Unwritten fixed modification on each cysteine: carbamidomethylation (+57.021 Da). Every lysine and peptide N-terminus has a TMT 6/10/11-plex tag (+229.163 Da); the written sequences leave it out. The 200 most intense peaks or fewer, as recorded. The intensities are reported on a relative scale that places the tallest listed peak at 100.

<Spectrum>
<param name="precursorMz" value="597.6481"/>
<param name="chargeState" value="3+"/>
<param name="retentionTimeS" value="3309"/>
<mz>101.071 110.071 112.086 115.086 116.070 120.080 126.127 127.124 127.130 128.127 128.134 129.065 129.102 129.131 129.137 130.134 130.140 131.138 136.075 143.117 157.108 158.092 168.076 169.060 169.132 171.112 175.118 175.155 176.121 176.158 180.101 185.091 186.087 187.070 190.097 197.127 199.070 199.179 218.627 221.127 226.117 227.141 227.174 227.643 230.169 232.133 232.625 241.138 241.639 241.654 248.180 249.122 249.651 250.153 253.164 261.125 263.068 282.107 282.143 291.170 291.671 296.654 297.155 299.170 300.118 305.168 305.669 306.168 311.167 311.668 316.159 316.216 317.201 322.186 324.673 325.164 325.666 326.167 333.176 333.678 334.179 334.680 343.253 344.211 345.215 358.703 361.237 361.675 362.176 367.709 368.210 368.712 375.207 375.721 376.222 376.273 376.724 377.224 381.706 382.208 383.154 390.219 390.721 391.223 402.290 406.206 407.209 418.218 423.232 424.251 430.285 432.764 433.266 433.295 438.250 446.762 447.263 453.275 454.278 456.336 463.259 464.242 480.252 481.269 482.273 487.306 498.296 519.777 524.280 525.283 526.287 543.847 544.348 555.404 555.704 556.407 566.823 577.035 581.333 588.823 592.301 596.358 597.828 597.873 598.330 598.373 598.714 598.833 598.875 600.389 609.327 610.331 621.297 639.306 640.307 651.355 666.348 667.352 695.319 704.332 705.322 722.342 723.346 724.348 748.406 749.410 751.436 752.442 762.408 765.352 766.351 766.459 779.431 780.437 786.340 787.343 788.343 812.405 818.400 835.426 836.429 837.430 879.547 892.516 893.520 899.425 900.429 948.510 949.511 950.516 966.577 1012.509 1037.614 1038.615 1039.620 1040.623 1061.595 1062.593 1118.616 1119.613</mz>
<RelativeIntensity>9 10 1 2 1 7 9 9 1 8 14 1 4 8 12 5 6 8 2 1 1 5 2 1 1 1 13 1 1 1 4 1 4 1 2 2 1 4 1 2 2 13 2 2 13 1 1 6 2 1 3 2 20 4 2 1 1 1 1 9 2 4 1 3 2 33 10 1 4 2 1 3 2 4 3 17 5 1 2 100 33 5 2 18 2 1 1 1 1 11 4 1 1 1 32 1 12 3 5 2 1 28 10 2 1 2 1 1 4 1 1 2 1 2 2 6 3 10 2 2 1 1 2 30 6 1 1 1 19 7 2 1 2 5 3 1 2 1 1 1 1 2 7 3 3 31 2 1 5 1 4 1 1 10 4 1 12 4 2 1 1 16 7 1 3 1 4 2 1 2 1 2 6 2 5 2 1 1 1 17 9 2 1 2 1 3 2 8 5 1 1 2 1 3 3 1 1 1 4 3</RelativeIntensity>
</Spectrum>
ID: NHQGLLLM[Oxidation]DTTFR [very high, 99%]
Chemical formula: C75[13C]4H128N21[15N]O23S | Mass error: -6.9 ppm | Intensity explained: 71% | Cleavages seen: 12 of 12 | Observed mass: 1789.922 Da | Residues whose order the peaks leave open: none
Identified fragments: 101.071 is Q immonium | 110.071 is H immonium | 112.086 is R-NH3 immonium | 120.080 is F immonium | 126.127 is reporter | 127.124 is reporter | 127.130 is reporter | 128.127 is reporter | 128.134 is reporter | 129.131 is reporter | 129.137 is reporter | 130.134 is reporter | 130.140 is reporter | 131.138 is reporter | 143.117 is int GL-CO | 157.108 is y1-H2O | 158.092 is y1-NH3 | 171.112 is int GL | 175.118 is y1 | 176.121 is y1 isotope | 186.087 is int QG | 199.179 is int LL-CO | 221.127 is int TF-CO | 227.174 is int LL | 230.169 is tag ion | 232.133 is b2-H2O++ | 232.625 is b2-NH3++ | 241.138 is b2++ | 241.639 is b2++ isotope | 249.122 is int TF | 261.125 is int LM[Oxidation] | 263.068 is int M[Oxidation]D | 296.654 is b3-NH3++ | 297.155 is b3-NH3++ isotope | 299.170 is int QGL | 305.168 is b3++ | 305.669 is b3++ isotope | 306.168 is b3++ 2nd isotope | 316.216 is a1 | 322.186 is y2 | 324.673 is b4-H2O++ | 325.164 is b4-NH3++ | 325.666 is b4-NH3++ isotope | 326.167 is b4-NH3++ 2nd isotope | 333.678 is b4++ | 334.179 is b4++ isotope | 334.680 is b4++ 2nd isotope | 344.211 is b1 | 345.215 is b1 isotope | 381.706 is b5-NH3++ | 382.208 is b5-NH3++ isotope | 390.219 is b5++ | 390.721 is b5++ isotope | 391.223 is b5++ 2nd isotope | 406.206 is y3-NH3 | 407.209 is y3-NH3 isotope | 423.232 is y3 | 438.250 is b6-NH3++ | 446.762 is b6++ | 447.263 is b6++ isotope | 453.275 is a2 | 454.278 is a2 isotope | 463.259 is b2-H2O | 464.242 is b2-NH3 | 481.269 is b2 | 482.273 is b2 isotope | 524.280 is y4 | 525.283 is y4 isotope | 526.287 is y4 2nd isotope | 581.333 is a3 | 592.301 is b3-NH3 | 609.327 is b3 | 610.331 is b3 isotope | 621.297 is y5-H2O | 639.306 is y5 | 640.307 is y5 isotope | 666.348 is b4 | 667.352 is b4 isotope | 722.342 is y6-CH4SO | 723.346 is y6-CH4SO isotope | 724.348 is y6-CH4SO 2nd isotope | 751.436 is a5 | 752.442 is a5 isotope | 762.408 is b5-NH3 | 779.431 is b5 | 780.437 is b5 isotope | 786.340 is y6 | 787.343 is y6 isotope | 788.343 is y6 2nd isotope | 835.426 is y7-CH4SO | 836.429 is y7-CH4SO isotope | 837.430 is y7-CH4SO 2nd isotope | 892.516 is b6 | 893.520 is b6 isotope | 899.425 is y7 | 900.429 is y7 isotope | 948.510 is y8-CH4SO | 949.511 is y8-CH4SO isotope | 950.516 is y8-CH4SO 2nd isotope | 1012.509 is y8 | 1061.595 is y9-CH4SO | 1062.593 is y9-CH4SO isotope | 1118.616 is y10-CH4SO | 1119.613 is y10-CH4SO isotope

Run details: The biological material was derived from Mus musculus. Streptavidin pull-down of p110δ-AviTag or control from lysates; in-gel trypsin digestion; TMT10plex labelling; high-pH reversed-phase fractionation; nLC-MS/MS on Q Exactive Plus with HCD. The sample: material: CD4+ T cell blasts; extract: streptavidin affinity purification; mixed: p110δ-AviTag vs control pull-down, unstimulated vs TCR-stimulated. The sample was digested using trypsin. MS2 spectra: HCD, acquired on Q Exactive Plus.